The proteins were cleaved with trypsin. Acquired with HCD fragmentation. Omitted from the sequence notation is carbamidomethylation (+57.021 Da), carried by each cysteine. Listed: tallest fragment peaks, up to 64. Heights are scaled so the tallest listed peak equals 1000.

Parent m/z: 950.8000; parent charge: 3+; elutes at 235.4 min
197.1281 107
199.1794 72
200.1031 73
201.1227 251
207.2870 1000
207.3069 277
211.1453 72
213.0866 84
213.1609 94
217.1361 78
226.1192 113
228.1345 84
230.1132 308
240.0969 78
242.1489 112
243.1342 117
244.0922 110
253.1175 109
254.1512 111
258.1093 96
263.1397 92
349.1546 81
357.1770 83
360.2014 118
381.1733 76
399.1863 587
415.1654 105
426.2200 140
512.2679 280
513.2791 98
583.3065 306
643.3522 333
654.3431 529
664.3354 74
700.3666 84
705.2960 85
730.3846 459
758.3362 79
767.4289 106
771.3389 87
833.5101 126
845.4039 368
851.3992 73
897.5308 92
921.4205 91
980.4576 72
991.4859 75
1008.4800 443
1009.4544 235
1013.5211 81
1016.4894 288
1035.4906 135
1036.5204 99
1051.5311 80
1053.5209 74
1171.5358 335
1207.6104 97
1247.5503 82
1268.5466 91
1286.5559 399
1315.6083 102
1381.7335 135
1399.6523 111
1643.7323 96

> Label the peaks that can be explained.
[(360.2014, "y3 +NAR"), (643.3522, "y6 +PSV"), (730.3846, "y7 +S"), (845.4039, "y8 +D"), (1008.4800, "y9 +Y"), (1171.5358, "y10 +Y"), (1286.5559, "y11 +D"), (1399.6523, "y12 +L"), (399.1863, "b3 +[Acetyl]-VEQ"), (512.2679, "b4 +I"), (583.3065, "b5 +A"), (654.3431, "b6 +A"), (767.4289, "b7 +I"), (357.1770, "y7-NH3^2"), (1268.5466, "y11-H2O"), (253.1175, "b2-H2O"), (381.1733, "b3-H2O"), (243.1342, "a2"), (200.1031, "AQ internal"), (228.1345, "LN internal"), (230.1132, "EQ-CO internal"), (240.0969, "EQ-H2O internal"), (242.1489, "QI internal"), (244.0922, "NE internal"), (258.1093, "EQ internal")]

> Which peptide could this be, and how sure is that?
[Acetyl]-VEQIAAIAQELNELDYYDSPSVNAR (99%)

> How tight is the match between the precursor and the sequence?
Calc. m/z 950.7979, error +2.2 ppm.